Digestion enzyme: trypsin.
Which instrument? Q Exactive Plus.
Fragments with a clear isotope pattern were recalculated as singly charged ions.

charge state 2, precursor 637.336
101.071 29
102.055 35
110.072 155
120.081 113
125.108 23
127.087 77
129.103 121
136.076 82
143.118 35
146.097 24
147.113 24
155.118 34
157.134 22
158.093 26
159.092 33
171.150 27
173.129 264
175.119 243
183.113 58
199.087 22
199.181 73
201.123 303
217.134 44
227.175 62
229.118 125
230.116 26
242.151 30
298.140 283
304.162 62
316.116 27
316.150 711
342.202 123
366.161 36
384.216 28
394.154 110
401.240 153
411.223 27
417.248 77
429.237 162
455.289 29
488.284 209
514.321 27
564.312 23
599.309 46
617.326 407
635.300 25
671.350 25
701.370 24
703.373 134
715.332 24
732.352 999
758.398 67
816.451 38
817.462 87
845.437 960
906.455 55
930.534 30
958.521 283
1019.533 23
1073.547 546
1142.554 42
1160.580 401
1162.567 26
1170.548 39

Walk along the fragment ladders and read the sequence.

With m/z 637.336 and charge 2+, the precursor has a neutral mass of 1272.657 Da.

Stepping through the y ions from the C-terminus, beginning from water plus a proton (19.018):
y1 175.119: +156.101 = R
y2 304.162: +129.043 = E
y3 417.248: +113.086 = L/I
y4 488.284: +71.036 = A
y5 617.326: +129.042 = E
y6 732.352: +115.026 = D
y7 845.437: +113.085 = L/I
y8 958.521: +113.084 = L/I
y9 1073.547: +115.026 = D
y10 1160.580: +87.033 = S
Interval from the last y ion to the full peptide (MH+): 113.08 = L/I

The b series goes from the N-terminus, and its starting value is a proton (1.007):
b2 201.123: +200.116 = maybe L/I + S, or T + V; order not shown
b3 316.150: +115.027 = D
b4 429.237: +113.087 = L/I

Match: LSDLLDEALER, calculated mass 1272.656 Da. The masses do not tell L from I, so that choice is not read from the ladders.

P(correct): 0.99
Ions assigned: imm E (102.055) | y1-NH3+ (158.093) | a2+ (173.129) | y1+ (175.119) | b2-H2O+ (183.113) | internal-LL-CO (199.181) | b2+ (201.123) | internal-LL (227.175) | internal-DL (229.118) | b3-H2O+ (298.140) | y2+ (304.162) | internal-DEA (316.116) | b3+ (316.150) | internal-DLL (342.202) | a4+ (401.240) | b4-H2O+ (411.223) | y3+ (417.248) | b4+ (429.237) | y4+ (488.284) | y5-H2O+ (599.309) | y5+ (617.326) | y6-NH3+ (715.332) | y6+ (732.352) | y7+ (845.437) | y8+ (958.521) | y9+ (1073.547) | y10+ (1160.580)